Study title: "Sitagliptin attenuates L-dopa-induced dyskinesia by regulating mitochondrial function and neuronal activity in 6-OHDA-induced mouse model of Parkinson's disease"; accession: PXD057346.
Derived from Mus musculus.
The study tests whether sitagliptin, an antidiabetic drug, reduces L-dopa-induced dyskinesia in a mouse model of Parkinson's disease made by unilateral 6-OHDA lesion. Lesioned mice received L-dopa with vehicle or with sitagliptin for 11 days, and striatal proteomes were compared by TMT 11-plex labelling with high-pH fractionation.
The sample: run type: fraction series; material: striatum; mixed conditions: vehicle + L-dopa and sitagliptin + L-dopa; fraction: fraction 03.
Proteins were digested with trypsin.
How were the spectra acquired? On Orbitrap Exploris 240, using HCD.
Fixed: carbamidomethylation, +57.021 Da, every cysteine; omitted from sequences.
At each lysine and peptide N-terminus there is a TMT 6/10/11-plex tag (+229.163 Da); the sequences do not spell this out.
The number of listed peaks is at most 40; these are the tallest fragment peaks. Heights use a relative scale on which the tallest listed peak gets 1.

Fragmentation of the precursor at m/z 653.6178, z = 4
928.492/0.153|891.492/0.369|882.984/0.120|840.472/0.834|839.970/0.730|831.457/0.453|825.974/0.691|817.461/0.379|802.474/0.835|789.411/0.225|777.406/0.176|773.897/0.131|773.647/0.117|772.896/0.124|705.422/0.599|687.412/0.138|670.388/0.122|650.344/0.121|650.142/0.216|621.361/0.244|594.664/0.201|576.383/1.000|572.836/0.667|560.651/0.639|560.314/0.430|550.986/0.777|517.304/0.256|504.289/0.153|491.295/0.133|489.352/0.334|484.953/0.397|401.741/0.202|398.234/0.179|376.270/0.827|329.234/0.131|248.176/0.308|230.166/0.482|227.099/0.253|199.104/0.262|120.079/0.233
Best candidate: VYFRLPRPPPPEMPESLK
Conf.: 99%
Modifications: only the fixed ones | Formula: C117[13C]8H197N27[15N]2O29S | Monoisotopic mass: 2610.4762 Da | Intensity explained: 67% | Order not shown by the fragments: Y2-R4, L5-P10
Identified fragments:
| m/z | ion |
|---|---|
| 576.383 | y3 |
| 802.474 | y5 |
| 840.472 | b12^2+i |
| 376.270 | y1 |
| 839.970 | b12^2 |
| 572.836 | b7-NH3^2 |
| 560.651 | b12^3+i |
| 705.422 | y4 |
| 230.166 | tag ion |
| 831.457 | b12-NH3^2 |
| 560.314 | b12^3 |
| 484.953 | b10^3 |
| 489.352 | y2 |
| 199.104 | internal-PE-CO |
| 517.304 | b11^3 |
| 227.099 | internal-PE |
| 120.079 | immonium F |
| 401.741 | y5^2 |
| 398.234 | b4^2 |
| 687.412 | y4-H2O |
| 329.234 | b1 |